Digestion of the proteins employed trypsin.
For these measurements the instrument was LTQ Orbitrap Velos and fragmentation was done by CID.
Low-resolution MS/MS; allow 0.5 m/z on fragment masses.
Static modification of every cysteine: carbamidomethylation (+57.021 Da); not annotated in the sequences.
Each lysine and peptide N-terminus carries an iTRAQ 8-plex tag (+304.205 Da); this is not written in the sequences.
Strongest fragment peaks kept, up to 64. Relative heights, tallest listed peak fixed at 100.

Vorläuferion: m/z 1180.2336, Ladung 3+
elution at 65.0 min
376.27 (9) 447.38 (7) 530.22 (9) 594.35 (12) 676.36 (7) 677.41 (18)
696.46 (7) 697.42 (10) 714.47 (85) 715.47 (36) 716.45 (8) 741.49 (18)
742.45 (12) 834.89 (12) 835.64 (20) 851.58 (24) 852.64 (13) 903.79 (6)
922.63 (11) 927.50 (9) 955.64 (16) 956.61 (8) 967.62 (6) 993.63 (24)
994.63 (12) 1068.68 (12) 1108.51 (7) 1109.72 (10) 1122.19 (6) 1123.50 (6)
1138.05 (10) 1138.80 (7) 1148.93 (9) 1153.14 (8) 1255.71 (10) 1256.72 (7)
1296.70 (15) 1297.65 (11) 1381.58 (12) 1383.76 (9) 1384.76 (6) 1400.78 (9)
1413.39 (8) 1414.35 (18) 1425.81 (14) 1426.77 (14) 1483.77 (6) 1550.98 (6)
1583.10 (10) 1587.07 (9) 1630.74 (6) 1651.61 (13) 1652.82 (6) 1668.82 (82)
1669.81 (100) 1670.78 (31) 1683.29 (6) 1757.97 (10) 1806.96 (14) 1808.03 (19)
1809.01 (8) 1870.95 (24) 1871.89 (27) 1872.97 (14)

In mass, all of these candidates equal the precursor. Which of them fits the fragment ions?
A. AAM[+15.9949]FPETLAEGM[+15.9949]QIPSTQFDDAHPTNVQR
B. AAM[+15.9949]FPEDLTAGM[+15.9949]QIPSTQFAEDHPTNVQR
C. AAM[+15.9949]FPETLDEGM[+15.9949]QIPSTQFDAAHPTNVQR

The peptide is AAM[+15.9949]FPETLDEGM[+15.9949]QIPSTQFDAAHPTNVQR (C). Matched b and y ion counts: 11 for A, 10 for B and 23 for C.

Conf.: firm
Interpreted peaks: y15 M+1 = 1669.81, y6 = 714.47, y15 = 1668.82, y6 M+1 = 715.47, b14 M+1 = 1871.89, b14 = 1870.95, y9 = 993.63, y7 = 851.58, b4 = 741.49, y17²⁺ = 955.64, b9 = 1296.70, b10 = 1425.81, b10 M+1 = 1426.77, y7 M+1 = 852.64, b3 = 594.35, y9 M+1 = 994.63, y15²⁺ = 834.89, b7 = 1068.68, b9 M+1 = 1297.65, y8 = 922.63, b13 = 1757.97, y6-NH3 = 697.42, y11 = 1255.71, b1 = 376.27, y12 = 1383.76, b23²⁺ = 1413.39, b2 = 447.38, y6-H2O = 696.46, y11 M+1 = 1256.72, y10 = 1108.51, b6 = 967.62, y12 M+1 = 1384.76, y20²⁺ = 1122.19